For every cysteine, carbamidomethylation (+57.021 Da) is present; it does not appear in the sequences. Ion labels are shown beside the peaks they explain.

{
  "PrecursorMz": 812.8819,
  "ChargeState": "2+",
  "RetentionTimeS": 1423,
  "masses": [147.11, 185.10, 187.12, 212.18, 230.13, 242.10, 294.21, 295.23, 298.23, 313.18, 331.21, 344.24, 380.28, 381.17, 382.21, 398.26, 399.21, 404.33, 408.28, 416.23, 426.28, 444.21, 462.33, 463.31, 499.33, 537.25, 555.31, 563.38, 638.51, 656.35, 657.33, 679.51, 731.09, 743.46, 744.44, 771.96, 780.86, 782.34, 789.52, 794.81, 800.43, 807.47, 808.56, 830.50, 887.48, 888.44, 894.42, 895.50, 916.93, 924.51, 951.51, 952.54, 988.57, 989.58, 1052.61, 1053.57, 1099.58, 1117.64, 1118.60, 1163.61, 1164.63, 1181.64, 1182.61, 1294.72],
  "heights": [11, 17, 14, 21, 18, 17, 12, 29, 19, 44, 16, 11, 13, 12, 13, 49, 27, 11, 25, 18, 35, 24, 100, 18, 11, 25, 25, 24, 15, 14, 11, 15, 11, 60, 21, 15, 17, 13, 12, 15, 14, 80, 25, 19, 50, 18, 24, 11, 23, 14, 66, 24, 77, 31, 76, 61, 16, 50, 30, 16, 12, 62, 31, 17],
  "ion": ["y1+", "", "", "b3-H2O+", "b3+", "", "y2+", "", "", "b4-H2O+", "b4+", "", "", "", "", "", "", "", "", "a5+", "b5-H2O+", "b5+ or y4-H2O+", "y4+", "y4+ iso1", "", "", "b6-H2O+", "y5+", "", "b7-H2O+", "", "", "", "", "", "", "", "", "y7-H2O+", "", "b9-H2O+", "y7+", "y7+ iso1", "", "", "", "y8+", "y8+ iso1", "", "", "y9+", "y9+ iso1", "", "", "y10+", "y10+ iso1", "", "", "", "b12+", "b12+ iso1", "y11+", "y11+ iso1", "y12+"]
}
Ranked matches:
1. AGTTLETGSPM(ox)TPAM(ox)K [99%]
Mods: oxidation on M11 and oxidation on M15
Molecular formula: C66H113N17O26S2
Calculated monoisotopic mass: 1623.7484 Da
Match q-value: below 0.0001
Protein: Uncharacterized protein (TGME49_320030, A0A125YRH1)
Location: 523-538
Order taken from the database: A1-T3, P10-M11, P13-A14

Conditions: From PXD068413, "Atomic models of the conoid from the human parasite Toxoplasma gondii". Biological source: Toxoplasma gondii. The protease here was trypsin. Mass spectrometer used: Orbitrap Eclipse. The fragment scans are low resolution (about ±0.5 m/z).